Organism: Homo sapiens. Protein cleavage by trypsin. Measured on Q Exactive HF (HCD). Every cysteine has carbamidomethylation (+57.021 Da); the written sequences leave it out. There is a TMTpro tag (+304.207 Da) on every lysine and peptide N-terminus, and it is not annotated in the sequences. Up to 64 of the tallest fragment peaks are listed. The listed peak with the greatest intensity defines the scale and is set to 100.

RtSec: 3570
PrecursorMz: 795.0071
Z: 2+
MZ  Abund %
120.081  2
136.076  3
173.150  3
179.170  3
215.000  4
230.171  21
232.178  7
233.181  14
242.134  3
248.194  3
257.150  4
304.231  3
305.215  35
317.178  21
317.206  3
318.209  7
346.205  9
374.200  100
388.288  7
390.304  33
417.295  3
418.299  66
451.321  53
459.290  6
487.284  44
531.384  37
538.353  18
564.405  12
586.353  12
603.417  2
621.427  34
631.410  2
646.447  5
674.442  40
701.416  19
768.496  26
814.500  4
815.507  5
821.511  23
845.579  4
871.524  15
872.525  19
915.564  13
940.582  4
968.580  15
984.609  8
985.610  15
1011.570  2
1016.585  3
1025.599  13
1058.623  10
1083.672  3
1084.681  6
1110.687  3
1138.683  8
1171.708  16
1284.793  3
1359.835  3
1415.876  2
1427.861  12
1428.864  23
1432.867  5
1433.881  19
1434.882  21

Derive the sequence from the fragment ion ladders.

In neutral form, the 2+ precursor at m/z 795.0071 has a mass of 1588.000 Da.

y ladder (C-terminus first), start = water + proton (19.018):
y1 451.321: +432.303 = K(+304.21)
y2 564.405: +113.084 = L/I
y3 621.427: +57.022 = G
y4 768.496: +147.069 = F
y5 915.564: +147.068 = F
y6 1058.623: +143.059 = E(+14.02)
y7 1171.708: +113.085 = L/I
From the end of the y ladder to the whole peptide (MH+): 417.30 = L/I with the terminal +304.21

b series, read from the N-terminus, starting from a proton (1.007):
b1 418.299: +417.292 = L/I with the terminal +304.21
b2 531.384: +113.085 = L/I
b3 674.442: +143.058 = E(+14.02)
b4 821.511: +147.069 = F
b5 968.580: +147.069 = F
b6 1025.599: +57.019 = G
b7 1138.683: +113.084 = L/I
Remaining mass between the last b ion and MH+ - H2O: 432.31 = K(+304.21)

The peptide ILE[+14.0157]FFGLK is the match, with a theoretical mass of 1587.989 Da. Caveat: nothing in these steps tells L from I.

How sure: good, 90%
Fragment matches:
immonium F: 120.081
internal-LE[+14.0157]: 257.150
intact tag: 305.215
a(1)+: 390.304
b(1)+: 418.299
y(1)+: 451.321
b(2)+: 531.384
y(2)+: 564.405
y(7)++: 586.353
y(3)-H2O+: 603.417
y(3)+: 621.427
a(3)+: 646.447
b(3)+: 674.442
y(4)+: 768.496
b(4)+: 821.511
y(5)+: 915.564
a(5)+: 940.582
b(5)+: 968.580
b(6)+: 1025.599
y(6)+: 1058.623
a(7)+: 1110.687
b(7)+: 1138.683
y(7)+: 1171.708